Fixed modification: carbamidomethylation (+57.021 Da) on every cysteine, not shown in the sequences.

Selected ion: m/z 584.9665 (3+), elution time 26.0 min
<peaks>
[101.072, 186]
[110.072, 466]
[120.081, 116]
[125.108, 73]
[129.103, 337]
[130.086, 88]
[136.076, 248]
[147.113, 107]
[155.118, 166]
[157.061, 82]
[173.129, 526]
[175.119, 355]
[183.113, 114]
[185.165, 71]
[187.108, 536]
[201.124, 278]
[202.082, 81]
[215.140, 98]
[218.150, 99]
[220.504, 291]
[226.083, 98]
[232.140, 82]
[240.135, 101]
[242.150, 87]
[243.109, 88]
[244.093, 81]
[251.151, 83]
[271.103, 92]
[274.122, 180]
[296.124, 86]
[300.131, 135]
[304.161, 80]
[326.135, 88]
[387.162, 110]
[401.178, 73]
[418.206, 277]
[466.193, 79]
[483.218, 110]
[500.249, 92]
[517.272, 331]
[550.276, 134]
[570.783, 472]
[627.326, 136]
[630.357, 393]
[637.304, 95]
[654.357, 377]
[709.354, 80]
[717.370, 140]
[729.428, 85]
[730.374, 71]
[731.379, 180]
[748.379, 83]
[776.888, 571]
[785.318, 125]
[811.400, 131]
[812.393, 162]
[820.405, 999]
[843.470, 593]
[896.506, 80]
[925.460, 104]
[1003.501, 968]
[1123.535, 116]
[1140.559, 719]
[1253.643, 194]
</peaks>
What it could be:
  LSGNQLHCGGVLVNER (confidence 0.99)
Molecular formula: C72H121N25O24S; Theoretical neutral mass: 1751.8737 Da; Backbone bonds with an ion: 13 of 15; Species: Homo sapiens; Stretches of unproven order: N4-Q5
Explained peaks: 820.405 -> y15^2+; 1003.501 -> y9; 1140.559 -> y10; 843.470 -> y8; 776.888 -> y14^2+; 173.129 -> a2; 570.783 -> y10^2+; 110.072 -> Imm-H; 630.357 -> y5; 175.119 -> y1; 517.272 -> y4; 201.124 -> b2; 418.206 -> y3; 1253.643 -> y11; 101.072 -> Imm-Q; 627.326 -> y11^2+; 300.131 -> internal GNQ; 811.400 -> y15-H2O^2+; 1123.535 -> b11; 183.113 -> b2-H2O; 387.162 -> internal SGNQ; 483.218 -> b5-NH3; 240.135 -> b3-H2O; 226.083 -> internal NE-H2O; 500.249 -> b5; 243.109 -> internal NQ; 242.150 -> internal QL; 729.428 -> y6; 748.379 -> y13^2+; 251.151 -> internal LH; 244.093 -> internal NE; 304.161 -> y2; 401.178 -> y3-NH3

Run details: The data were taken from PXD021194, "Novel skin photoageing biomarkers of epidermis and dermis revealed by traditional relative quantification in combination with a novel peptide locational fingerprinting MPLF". The sample comes from Homo sapiens. Sample details: material: skin epidermis. The digesting enzyme was trypsin. Fragmentation was carried out by HCD, with Q Exactive as the instrument.